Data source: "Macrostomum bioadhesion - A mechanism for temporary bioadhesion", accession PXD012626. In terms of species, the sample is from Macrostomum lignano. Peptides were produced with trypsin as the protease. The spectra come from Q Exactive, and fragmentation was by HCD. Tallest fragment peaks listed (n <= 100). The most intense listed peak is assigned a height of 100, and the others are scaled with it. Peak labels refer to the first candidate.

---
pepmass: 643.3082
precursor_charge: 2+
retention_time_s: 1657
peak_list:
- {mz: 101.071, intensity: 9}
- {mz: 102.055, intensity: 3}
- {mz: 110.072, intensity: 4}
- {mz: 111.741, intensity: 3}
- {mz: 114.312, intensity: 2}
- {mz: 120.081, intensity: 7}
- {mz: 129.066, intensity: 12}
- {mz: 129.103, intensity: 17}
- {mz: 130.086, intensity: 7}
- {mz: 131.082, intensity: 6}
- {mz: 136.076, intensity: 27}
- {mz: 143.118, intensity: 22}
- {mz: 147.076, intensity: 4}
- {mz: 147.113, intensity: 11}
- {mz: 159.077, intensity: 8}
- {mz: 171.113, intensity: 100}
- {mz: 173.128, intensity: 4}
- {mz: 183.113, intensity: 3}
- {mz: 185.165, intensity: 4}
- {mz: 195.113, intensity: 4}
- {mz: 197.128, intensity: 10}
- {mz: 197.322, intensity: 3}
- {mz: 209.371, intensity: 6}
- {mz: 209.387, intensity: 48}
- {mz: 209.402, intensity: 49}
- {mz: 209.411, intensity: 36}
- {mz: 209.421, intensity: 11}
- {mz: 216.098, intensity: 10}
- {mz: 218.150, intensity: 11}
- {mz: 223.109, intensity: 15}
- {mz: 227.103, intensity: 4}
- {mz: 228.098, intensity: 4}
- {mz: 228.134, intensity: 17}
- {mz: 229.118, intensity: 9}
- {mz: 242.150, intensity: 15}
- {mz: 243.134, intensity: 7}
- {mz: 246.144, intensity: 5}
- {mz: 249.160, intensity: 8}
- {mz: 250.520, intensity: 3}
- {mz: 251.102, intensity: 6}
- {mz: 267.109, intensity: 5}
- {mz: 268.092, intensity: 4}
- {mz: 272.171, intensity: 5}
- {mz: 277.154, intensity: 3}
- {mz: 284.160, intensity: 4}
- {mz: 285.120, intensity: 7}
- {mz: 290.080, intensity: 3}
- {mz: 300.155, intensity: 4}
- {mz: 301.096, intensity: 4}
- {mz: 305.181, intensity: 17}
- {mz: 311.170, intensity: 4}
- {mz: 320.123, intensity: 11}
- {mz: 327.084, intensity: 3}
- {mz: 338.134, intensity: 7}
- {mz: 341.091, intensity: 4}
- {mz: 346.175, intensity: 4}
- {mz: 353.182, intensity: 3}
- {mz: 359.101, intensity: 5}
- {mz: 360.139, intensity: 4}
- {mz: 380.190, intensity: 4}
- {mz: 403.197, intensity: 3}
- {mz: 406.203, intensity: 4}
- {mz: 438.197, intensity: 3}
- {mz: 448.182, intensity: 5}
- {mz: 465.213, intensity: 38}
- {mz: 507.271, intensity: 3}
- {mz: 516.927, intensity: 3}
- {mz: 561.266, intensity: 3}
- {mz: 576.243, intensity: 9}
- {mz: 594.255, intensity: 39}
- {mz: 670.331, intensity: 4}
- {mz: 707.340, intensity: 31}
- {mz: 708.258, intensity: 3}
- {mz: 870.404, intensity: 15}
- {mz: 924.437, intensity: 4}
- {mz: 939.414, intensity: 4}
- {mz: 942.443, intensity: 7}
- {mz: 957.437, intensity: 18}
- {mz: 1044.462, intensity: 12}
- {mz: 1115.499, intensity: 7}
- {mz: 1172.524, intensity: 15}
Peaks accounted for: 147.113 -> y1 +K | 218.150 -> y2 +A | 305.181 -> y3 +S | 465.213 -> y4 +C[Carbamidomethyl] | 594.255 -> y5 +E | 707.340 -> y6 +I | 870.404 -> y7 +Y | 957.437 -> y8 +S | 1044.462 -> y9 +S | 1115.499 -> y10 +A | 1172.524 -> y11 +G | 171.113 -> b2 +IG | 242.150 -> b3 +A | 129.103 -> y1-H2O | 130.086 -> y1-NH3 | 448.182 -> y4-NH3 | 576.243 -> y5-H2O | 311.170 -> b4-H2O | 561.266 -> b6-H2O | 143.118 -> a2 | 101.071 -> int(GA-CO) | 129.066 -> int(GA) | 131.082 -> int(AS-CO) | 159.077 -> int(AS) | 216.098 -> int(GAS) | 223.109 -> int(SY-CO) | 243.134 -> int(IE) | 249.160 -> int(YI-CO) | 251.102 -> int(SY) | 277.154 -> int(YI) | 290.080 -> int(EC[Carbamidomethyl]) | 320.123 -> int(SSY-H2O) | 338.134 -> int(SSY) | 102.055 -> imm E | 136.076 -> imm Y
Best candidate: IGASSYIEC[Carbamidomethyl]SAK - 99%
Modifications: carbamidomethylation on C9 | Explained intensity: 61% | Cleavages seen: 11 of 11